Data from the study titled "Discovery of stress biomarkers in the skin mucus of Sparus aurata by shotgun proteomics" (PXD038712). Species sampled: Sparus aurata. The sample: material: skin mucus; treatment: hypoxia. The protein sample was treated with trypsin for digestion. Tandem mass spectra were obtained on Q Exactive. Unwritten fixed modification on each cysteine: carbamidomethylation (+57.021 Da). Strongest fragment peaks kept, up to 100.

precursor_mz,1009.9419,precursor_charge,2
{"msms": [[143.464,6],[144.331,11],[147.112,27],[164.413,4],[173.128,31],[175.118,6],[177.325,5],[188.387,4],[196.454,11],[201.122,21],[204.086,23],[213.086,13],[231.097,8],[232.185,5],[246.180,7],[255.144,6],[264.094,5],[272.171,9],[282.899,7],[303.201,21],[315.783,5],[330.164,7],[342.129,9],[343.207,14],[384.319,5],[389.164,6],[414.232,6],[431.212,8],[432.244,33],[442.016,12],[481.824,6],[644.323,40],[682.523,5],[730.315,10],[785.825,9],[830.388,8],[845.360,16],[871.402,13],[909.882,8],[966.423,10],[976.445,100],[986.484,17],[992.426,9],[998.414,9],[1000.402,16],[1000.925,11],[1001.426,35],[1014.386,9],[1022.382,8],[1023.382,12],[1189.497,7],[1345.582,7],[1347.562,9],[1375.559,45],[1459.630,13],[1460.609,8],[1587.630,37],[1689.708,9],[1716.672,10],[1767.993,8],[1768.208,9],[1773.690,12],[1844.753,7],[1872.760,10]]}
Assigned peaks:
147.112  y1
173.128  a2
201.122  b2
213.086  int PD
231.097  int ET
246.180  y2
303.201  y3
330.164  b3
342.129  int EPD
414.232  y4-H2O
431.212  b4
432.244  y4
644.323  y6
730.315  y13^2
830.388  y8
845.360  y15^2
909.882  y16^2
966.423  y17^2
986.484  y9
1000.925  precursor-H2O^2
1001.426  precursor-NH3^2
1189.497  b10
1345.582  y12
1347.562  a12
1375.559  b12
1459.630  y13
1587.630  b14
1689.708  y15
1716.672  b15
1773.690  b16
1872.760  b17
Top hit: SLETENDEDRGEPDEGVK
Match probability: 99%
Mods: none
Chemical formula: C80H127N23O38
Mass error: -1.0 ppm
Intensity explained: 57%
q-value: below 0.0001
Source protein: von Willebrand factor A domain-containing protein 5A-like (LOC115566878, A0A671W736)
Residues: 548-565
Observed mass: 2017.869 Da